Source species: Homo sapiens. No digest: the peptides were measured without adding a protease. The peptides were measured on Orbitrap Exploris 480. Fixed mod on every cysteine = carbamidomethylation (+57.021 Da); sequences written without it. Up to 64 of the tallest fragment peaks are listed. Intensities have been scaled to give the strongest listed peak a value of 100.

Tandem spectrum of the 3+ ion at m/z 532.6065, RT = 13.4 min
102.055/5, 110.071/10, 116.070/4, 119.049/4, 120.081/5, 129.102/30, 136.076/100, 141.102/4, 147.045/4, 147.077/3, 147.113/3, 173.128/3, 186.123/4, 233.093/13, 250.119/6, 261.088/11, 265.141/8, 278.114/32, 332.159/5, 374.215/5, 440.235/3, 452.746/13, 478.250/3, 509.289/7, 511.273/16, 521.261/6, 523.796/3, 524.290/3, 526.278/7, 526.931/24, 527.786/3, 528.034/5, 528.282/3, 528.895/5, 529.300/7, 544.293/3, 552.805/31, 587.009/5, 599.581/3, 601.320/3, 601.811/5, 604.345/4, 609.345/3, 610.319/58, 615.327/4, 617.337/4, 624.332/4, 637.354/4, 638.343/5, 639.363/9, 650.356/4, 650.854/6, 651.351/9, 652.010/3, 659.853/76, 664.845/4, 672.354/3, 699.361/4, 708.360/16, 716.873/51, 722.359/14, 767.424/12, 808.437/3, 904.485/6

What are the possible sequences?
{"YNVDSLHQKHQRA": "very strong"}

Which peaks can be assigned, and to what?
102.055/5 ?, 110.071/10 imm. H, 116.070/4 ?, 119.049/4 ?, 120.081/5 ?, 129.102/30 ?, 136.076/100 imm. Y, 141.102/4 ?, 147.045/4 ?, 147.077/3 ?, 147.113/3 ?, 173.128/3 ?, 186.123/4 ?, 233.093/13 ?, 250.119/6 a2, 261.088/11 b2-NH3, 265.141/8 ?, 278.114/32 b2, 332.159/5 ?, 374.215/5 y3, 440.235/3 y11(3+), 452.746/13 y7(2+), 478.250/3 y12(3+), 509.289/7 y8(2+), 511.273/16 y4, 521.261/6 ?, 523.796/3 ?, 524.290/3 ?, 526.278/7 ?, 526.931/24 parent-NH3(3+), 527.786/3 ?, 528.034/5 ?, 528.282/3 ?, 528.895/5 ?, 529.300/7 ?, 544.293/3 y9-NH3(2+), 552.805/31 y9(2+), 587.009/5 ?, 599.581/3 ?, 601.320/3 ?, 601.811/5 ?, 604.345/4 ?, 609.345/3 ?, 610.319/58 y10(2+), 615.327/4 ?, 617.337/4 ?, 624.332/4 ?, 637.354/4 ?, 638.343/5 ?, 639.363/9 y5, 650.356/4 ?, 650.854/6 ?, 651.351/9 ?, 652.010/3 ?, 659.853/76 y11(2+), 664.845/4 ?, 672.354/3 ?, 699.361/4 ?, 708.360/16 y12-NH3(2+), 716.873/51 y12(2+), 722.359/14 ?, 767.424/12 y6, 808.437/3 ?, 904.485/6 y7